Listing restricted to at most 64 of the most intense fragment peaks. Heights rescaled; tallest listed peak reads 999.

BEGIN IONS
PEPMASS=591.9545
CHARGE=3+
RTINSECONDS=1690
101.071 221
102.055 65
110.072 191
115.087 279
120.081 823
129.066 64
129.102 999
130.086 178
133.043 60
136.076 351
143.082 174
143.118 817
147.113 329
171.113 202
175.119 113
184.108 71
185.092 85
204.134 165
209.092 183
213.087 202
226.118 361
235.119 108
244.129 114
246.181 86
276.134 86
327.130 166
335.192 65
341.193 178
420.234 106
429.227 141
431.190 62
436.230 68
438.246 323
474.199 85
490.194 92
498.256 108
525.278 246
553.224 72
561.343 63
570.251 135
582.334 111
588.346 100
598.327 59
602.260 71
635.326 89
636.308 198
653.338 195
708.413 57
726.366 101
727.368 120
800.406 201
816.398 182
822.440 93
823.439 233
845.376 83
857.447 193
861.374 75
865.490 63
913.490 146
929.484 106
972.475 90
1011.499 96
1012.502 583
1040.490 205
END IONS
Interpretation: none found
Precursor neutral mass: 1772.842 Da

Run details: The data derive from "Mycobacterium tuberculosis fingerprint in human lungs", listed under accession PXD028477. The study's record names Homo sapiens and Mycobacterium tuberculosis H37Rv. Peptides were generated by digestion with trypsin. Source instrument: Q Exactive HF-X.